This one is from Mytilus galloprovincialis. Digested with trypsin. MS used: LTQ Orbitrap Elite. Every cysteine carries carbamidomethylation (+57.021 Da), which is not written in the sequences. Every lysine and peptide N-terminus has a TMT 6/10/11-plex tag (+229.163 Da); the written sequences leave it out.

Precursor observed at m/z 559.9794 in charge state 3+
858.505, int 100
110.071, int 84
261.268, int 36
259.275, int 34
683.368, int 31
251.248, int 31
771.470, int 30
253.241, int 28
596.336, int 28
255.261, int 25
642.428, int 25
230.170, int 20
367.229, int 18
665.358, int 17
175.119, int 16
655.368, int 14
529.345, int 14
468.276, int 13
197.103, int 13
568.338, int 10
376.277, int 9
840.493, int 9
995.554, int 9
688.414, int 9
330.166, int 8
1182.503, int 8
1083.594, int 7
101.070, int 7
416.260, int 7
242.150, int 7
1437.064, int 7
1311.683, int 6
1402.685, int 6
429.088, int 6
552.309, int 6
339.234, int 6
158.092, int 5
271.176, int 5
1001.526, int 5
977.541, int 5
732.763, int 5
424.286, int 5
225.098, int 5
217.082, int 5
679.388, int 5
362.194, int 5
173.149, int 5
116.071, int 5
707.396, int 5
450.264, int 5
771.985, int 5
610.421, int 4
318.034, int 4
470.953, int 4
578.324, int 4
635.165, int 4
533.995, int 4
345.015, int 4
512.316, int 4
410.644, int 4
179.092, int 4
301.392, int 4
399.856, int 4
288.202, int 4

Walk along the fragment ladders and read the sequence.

Precursor at m/z 559.9794 and 3+, hence neutral mass 1676.916 Da.

Here is the y series, read from the C-terminus and starting from water plus a proton (19.018):
y1 175.119: +156.101 = R
y2 288.202: +113.083 = L/I
y3 416.260: +128.058 = Q
y4 529.345: +113.085 = L/I
y5 642.428: +113.083 = L/I
y6 771.470: +129.042 = E
y7 858.505: +87.035 = S
y8 995.554: +137.049 = H
y ion 1311.683: +316.129 = tentatively C(+57.02) + R, order unknown
Whole peptide (MH+) minus the last y ion: 366.24 = H with the terminal +229.16

b-ion ladder, read starting at the N-terminus, from a single proton (1.007):
b1 367.229: +366.222 = H with the terminal +229.16
b2 468.276: +101.047 = T
b3 596.336: +128.060 = Q
b4 683.368: +87.032 = S

For the matched peptide, HTQSHSELIQLR, the calculated mass is 1676.916 Da. These steps cannot tell L from I.

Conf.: high
Peak identities:
- y1, 175.119
- y2, 288.202
- y3, 416.260
- y4, 529.345
- y5, 642.428
- y6, 771.470
- y7, 858.505
- y8, 995.554
- y11, 1311.683
- b1, 367.229
- b2, 468.276
- b3, 596.336
- b4, 683.368
- y1-NH3, 158.092
- y2-NH3, 271.176
- y4-NH3, 512.316
- y7-H2O, 840.493
- y8-H2O, 977.541
- b2-H2O, 450.264
- b3-H2O, 578.324
- b4-H2O, 665.358
- a1, 339.234
- a3, 568.338
- a4, 655.368
- internal SH-CO, 197.103
- internal SE, 217.082
- internal SH, 225.098
- internal IQ, 242.150
- internal SEL, 330.166
- imm. Q, 101.070
- imm. H, 110.071
- whole tag, 230.170